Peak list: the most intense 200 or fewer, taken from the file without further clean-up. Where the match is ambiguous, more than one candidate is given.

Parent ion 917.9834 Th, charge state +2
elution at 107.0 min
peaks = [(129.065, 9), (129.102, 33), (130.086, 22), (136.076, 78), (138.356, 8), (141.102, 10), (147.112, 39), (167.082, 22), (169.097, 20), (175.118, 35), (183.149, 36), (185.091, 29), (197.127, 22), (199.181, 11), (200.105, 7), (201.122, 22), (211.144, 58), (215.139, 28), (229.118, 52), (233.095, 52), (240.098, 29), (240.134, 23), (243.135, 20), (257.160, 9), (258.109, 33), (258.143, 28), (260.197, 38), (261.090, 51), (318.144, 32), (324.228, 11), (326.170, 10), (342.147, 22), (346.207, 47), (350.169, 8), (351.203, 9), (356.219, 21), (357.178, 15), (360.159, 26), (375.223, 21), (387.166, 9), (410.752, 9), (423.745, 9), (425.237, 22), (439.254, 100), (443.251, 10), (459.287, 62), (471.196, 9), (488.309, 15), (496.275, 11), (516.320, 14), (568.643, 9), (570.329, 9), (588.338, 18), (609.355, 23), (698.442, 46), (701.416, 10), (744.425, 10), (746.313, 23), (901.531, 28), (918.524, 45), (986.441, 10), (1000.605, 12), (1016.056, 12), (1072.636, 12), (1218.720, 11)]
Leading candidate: EMVEQFAVSILEIAQK 99%
Elemental formula: C82H135N19O26S
Theoretical neutral mass: 1833.9546 Da
Share of listed intensity explained: 35%
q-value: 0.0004
Protein: Type 2 lantibiotic biosynthesis LanM family protein (lanM, A0A0B6B0E3)
Protein positions: 145-160
Species: Priestia megaterium
Order not shown by the fragments: E1-M2, E4-Q5, F6-A7, S9-I10, A14-Q15
Annotation: {"129.10": "y(1)-H2O", "130.09": "y(1)-NH3", "147.11": "y(1)", "233.10": "a(2)", "257.16": "y(2)-H2O", "258.14": "y(2)-NH3", "261.09": "b(2)", "342.15": "b(3)-H2O", "346.21": "y(3)", "356.22": "ILE internal", "357.18": "VEQ internal", "360.16": "b(3)", "443.25": "SILE internal", "459.29": "y(4)", "471.20": "b(4)-H2O", "570.33": "y(5)-H2O", "588.34": "y(5)", "701.42": "y(6)", "746.31": "b(6)-H2O", "901.53": "y(8)", "1000.61": "y(9)", "1218.72": "y(11)"}

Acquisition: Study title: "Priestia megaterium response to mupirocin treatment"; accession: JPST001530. Source species: Priestia megaterium NBRC 15308 = ATCC 14581. Experimental condition: strain: NBRC 15308 (ATCC 14581). Protease for the digest: trypsin. Instrument for these spectra: Q Exactive.